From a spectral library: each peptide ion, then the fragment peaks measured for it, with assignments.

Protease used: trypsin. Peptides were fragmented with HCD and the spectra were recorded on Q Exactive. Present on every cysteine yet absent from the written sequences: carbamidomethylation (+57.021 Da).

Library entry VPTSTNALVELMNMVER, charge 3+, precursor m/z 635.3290
m/z:136.076; ab:34
m/z:159.076; ab:11
m/z:172.268; ab:11
m/z:175.119; ab:44; annotation:y1
m/z:195.870; ab:10
m/z:201.123; ab:17; annotation:VE-CO internal
m/z:204.453; ab:10
m/z:204.979; ab:11
m/z:229.118; ab:16; annotation:VE internal
m/z:246.091; ab:21; annotation:MN internal
m/z:287.136; ab:13; annotation:y2-NH3
m/z:292.921; ab:11
m/z:304.162; ab:18; annotation:y2
m/z:327.252; ab:11
m/z:333.951; ab:12
m/z:403.229; ab:28; annotation:y3
m/z:532.324; ab:23
m/z:534.270; ab:28; annotation:y4
m/z:572.268; ab:18; annotation:PTSTNA internal
m/z:631.287; ab:23; annotation:y5-NH3
m/z:648.314; ab:80; annotation:y5
m/z:671.335; ab:57; annotation:b7
m/z:679.389; ab:15
m/z:770.947; ab:14
m/z:779.355; ab:100; annotation:y6
m/z:784.419; ab:32; annotation:b8
m/z:837.703; ab:14
m/z:883.487; ab:21; annotation:b9
m/z:892.438; ab:44; annotation:y7
m/z:1012.526; ab:14; annotation:b10
m/z:1013.537; ab:14; annotation:b10 iso1
m/z:1021.480; ab:47; annotation:y8
ID confidence: confident

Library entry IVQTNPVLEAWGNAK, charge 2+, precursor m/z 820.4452
m/z:120.081; ab:54
m/z:129.103; ab:59; annotation:y1-H2O
m/z:130.086; ab:18; annotation:y1-NH3
m/z:136.076; ab:59
m/z:147.113; ab:35; annotation:y1
m/z:159.092; ab:18; annotation:imm. W
m/z:169.134; ab:32; annotation:PV-CO internal
m/z:173.129; ab:12
m/z:175.119; ab:28
m/z:183.113; ab:10
m/z:183.149; ab:14
m/z:185.092; ab:18
m/z:185.165; ab:68; annotation:a2
m/z:186.087; ab:15; annotation:NA internal
m/z:195.077; ab:14
m/z:197.129; ab:25; annotation:PV internal
m/z:198.088; ab:9; annotation:TN-H2O internal
m/z:200.140; ab:11; annotation:y2-H2O
m/z:201.123; ab:20; annotation:y2-NH3
m/z:211.108; ab:13
m/z:212.103; ab:40; annotation:NP internal
m/z:213.087; ab:27
m/z:213.160; ab:36; annotation:b2
m/z:216.098; ab:23; annotation:TN internal
m/z:218.150; ab:11; annotation:y2
m/z:221.128; ab:29
m/z:228.135; ab:46; annotation:VQ internal
m/z:229.119; ab:9
m/z:230.114; ab:22; annotation:QT internal
m/z:243.134; ab:13; annotation:LE internal
m/z:244.093; ab:9
m/z:244.166; ab:10
m/z:249.123; ab:29
m/z:275.081; ab:9
m/z:288.203; ab:12
m/z:309.119; ab:10
m/z:311.172; ab:26; annotation:NPV internal
m/z:314.171; ab:10; annotation:LEA internal
m/z:326.146; ab:17; annotation:QTN-H2O internal
m/z:327.130; ab:10
m/z:329.182; ab:13; annotation:VQT internal
m/z:332.193; ab:12; annotation:y3
m/z:341.219; ab:27; annotation:b3
m/z:344.157; ab:11; annotation:QTN internal
m/z:389.183; ab:14
m/z:389.215; ab:42; annotation:y4
m/z:424.256; ab:18; annotation:b4-H2O
m/z:439.257; ab:17; annotation:PVLE internal
m/z:510.293; ab:23; annotation:PVLEA internal
m/z:542.793; ab:10; annotation:y10 2+
m/z:575.295; ab:59; annotation:y5
m/z:646.331; ab:56; annotation:y6
m/z:757.364; ab:10; annotation:y7-H2O
m/z:775.373; ab:41; annotation:y7
m/z:871.175; ab:10
m/z:871.512; ab:15
m/z:888.457; ab:45; annotation:y8
m/z:938.470; ab:9
m/z:987.528; ab:20; annotation:y9
m/z:1000.475; ab:10
m/z:1084.580; ab:100; annotation:y10
m/z:1163.536; ab:13
m/z:1198.620; ab:20; annotation:y11
m/z:1299.669; ab:22; annotation:y12
ID confidence: confident

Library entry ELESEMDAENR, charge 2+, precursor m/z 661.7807
m/z:102.055; ab:20; annotation:a1
m/z:104.053; ab:3; annotation:imm. M
m/z:110.072; ab:5
m/z:117.103; ab:2
m/z:129.066; ab:2
m/z:129.103; ab:16
m/z:130.050; ab:3
m/z:130.086; ab:8
m/z:131.082; ab:5
m/z:147.113; ab:25
m/z:159.077; ab:13
m/z:171.077; ab:4
m/z:175.119; ab:10; annotation:y1
m/z:181.061; ab:2
m/z:189.087; ab:4
m/z:197.129; ab:23
m/z:199.072; ab:12
m/z:201.124; ab:11
m/z:215.139; ab:45; annotation:a2
m/z:217.082; ab:9
m/z:225.124; ab:14; annotation:b2-H2O
m/z:229.119; ab:10
m/z:240.134; ab:10
m/z:243.134; ab:17; annotation:b2
m/z:258.145; ab:32
m/z:260.107; ab:4
m/z:272.136; ab:3; annotation:y2-NH3
m/z:274.104; ab:100
m/z:276.156; ab:36
m/z:289.162; ab:14; annotation:y2
m/z:300.156; ab:2
m/z:328.114; ab:5
m/z:335.150; ab:4
m/z:354.166; ab:5; annotation:b3-H2O
m/z:358.126; ab:6
m/z:358.161; ab:7
m/z:358.184; ab:5
m/z:359.193; ab:22
m/z:369.177; ab:4
m/z:373.118; ab:2
m/z:385.136; ab:5
m/z:387.188; ab:27
m/z:389.240; ab:33
m/z:403.147; ab:7
m/z:418.205; ab:5; annotation:y3
m/z:423.187; ab:2
m/z:470.225; ab:4
m/z:471.207; ab:3
m/z:486.257; ab:2
m/z:488.236; ab:6
m/z:489.242; ab:29; annotation:y4
m/z:498.220; ab:6
m/z:504.267; ab:17
m/z:516.230; ab:12
m/z:575.304; ab:4
m/z:604.270; ab:20; annotation:y5
m/z:644.321; ab:6
m/z:648.277; ab:3
m/z:735.310; ab:24; annotation:y6
m/z:846.343; ab:2; annotation:y7-H2O
m/z:864.352; ab:10; annotation:y7
m/z:951.384; ab:29; annotation:y8
m/z:1062.417; ab:5; annotation:y9-H2O
m/z:1080.427; ab:15; annotation:y9
ID confidence: confident